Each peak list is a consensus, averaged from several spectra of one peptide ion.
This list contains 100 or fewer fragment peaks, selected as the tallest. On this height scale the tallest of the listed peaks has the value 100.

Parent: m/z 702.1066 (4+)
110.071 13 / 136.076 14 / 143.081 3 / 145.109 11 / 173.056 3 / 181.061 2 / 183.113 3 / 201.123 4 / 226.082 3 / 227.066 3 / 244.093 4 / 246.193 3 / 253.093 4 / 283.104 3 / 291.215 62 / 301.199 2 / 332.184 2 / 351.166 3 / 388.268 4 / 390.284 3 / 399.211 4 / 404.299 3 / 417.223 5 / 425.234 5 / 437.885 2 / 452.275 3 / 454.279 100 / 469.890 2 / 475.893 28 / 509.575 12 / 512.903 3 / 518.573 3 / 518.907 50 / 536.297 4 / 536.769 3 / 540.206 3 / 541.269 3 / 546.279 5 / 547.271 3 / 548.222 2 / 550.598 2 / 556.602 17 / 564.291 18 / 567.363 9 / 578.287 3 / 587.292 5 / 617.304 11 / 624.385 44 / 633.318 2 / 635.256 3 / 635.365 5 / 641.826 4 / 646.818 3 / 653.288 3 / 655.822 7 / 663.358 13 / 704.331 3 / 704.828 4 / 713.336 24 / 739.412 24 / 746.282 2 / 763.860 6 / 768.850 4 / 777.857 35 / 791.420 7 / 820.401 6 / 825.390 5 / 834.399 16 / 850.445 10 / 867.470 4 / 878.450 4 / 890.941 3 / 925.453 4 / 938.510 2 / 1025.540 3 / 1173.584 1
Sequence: (+144.10)-NGTFVQSHGTHDELLSAQDGIYK(+144.10) (prob. 99%)
Molecular formula: C117[13C]6H189N33[15N]2O40
Theoretical neutral mass: 2804.3973 Da
Explained intensity: 84%
Protein's organism: Plasmodium falciparum
Order not shown by the fragments: N1-T3, H8-G9
Fragment ions: 454.279 = y2, 291.215 = y1, 518.907 = b13+++, 624.385 = y4, 777.857 = b13++, 475.893 = b12+++, 713.336 = b12++, 739.412 = y5, 564.291 = b4, 556.602 = b14+++, 834.399 = b14++, 136.076 = Y immonium, 110.071 = H immonium, 663.358 = b5, 145.109 = cleaved tag, 850.445 = y6-NH3, 567.363 = y3, 791.420 = b6, 655.822 = b11++, 825.390 = b14-H2O++, 425.234 = y6-H2O++, 546.279 = b4-H2O, 587.292 = b10++, 417.223 = b3, 635.365 = a5, 925.453 = b16-H2O++, 244.093 = QD internal, 704.828 = b12-NH3++, 867.470 = y6, 768.850 = b13-H2O++, 399.211 = b3-H2O, 878.450 = b7, 253.093 = HD internal, 201.123 = LS internal, 536.297 = a4, 890.941 = b15++, 1025.540 = y8, 578.287 = b10-H2O++, 646.818 = b11-H2O++, 704.331 = b12-H2O++, 183.113 = LS-H2O internal, 536.769 = b9++, 173.056 = DG internal, 938.510 = y7, 1173.584 = b10

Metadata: The sample under study is from Plasmodium falciparum. Tandem mass spectra were obtained by HCD.